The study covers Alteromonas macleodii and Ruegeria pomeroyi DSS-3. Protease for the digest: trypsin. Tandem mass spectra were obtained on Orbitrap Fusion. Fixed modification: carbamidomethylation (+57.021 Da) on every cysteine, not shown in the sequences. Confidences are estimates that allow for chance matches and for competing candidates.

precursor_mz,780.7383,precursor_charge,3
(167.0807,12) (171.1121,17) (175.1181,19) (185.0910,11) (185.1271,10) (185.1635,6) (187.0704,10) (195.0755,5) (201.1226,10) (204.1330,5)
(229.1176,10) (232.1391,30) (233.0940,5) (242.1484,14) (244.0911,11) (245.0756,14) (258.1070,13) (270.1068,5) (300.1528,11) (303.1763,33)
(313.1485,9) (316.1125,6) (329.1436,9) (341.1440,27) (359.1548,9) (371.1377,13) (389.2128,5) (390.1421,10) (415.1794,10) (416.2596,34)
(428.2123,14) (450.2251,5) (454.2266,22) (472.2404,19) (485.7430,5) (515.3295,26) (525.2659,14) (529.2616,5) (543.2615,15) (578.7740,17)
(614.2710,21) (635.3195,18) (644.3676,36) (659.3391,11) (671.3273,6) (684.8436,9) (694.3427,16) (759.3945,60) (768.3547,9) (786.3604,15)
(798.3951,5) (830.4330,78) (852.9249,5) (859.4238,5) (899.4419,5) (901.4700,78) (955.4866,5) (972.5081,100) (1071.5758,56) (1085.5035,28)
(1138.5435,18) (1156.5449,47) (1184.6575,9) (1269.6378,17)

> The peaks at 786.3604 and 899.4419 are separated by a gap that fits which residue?
The separation is 113.0815, consistent with leucine or isoleucine (L/I) at residue mass 113.0841.

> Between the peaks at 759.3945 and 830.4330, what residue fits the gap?
Observed difference: 71.0385. Matching residue: alanine (A). Residue mass: 71.0371.

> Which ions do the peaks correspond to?
175.1181 = y1 +R, 232.1391 = y2 +G, 303.1763 = y3 +A, 416.2596 = y4 +I, 515.3295 = y5 +V, 644.3676 = y6 +E, 759.3945 = y7 +D, 830.4330 = y8 +A, 901.4700 = y9 +A, 972.5081 = y10 +A, 1071.5758 = y11 +V, 1184.6575 = y12 +I, 359.1548 = b4, 472.2404 = b5 +L, 671.3273 = b7 +AQ, 786.3604 = b8 +D, 899.4419 = b9 +L, 1085.5035 = b11 +AD, 1156.5449 = b12 +A, 1269.6378 = b13 +I, 955.4866 = y10-NH3, 270.1068 = b3-H2O, 341.1440 = b4-H2O, 454.2266 = b5-H2O, 525.2659 = b6-H2O, 768.3547 = b8-H2O, 171.1121 = int VA, 185.1271 = int AL, 187.0704 = int AD, 201.1226 = int DL-CO, 229.1176 = int DL, 242.1484 = int GAL, 244.0911 = int QD, 245.0756 = int DE, 258.1070 = int ADA, 300.1528 = int DLA, 316.1125 = int ADE, 329.1436 = int AAAD, 415.1794 = int DLAD, 428.2123 = int LAQD

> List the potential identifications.
ETGALAQDLADAIVAAADEVIAGR
Confidence: 99%
Alternative assignments: none

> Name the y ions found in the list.
y1, y2, y3, y4, y5, y6, y7, y8, y9, y10, y11 and y12.

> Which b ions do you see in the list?
b4, b5, b7, b8, b9, b11, b12 and b13.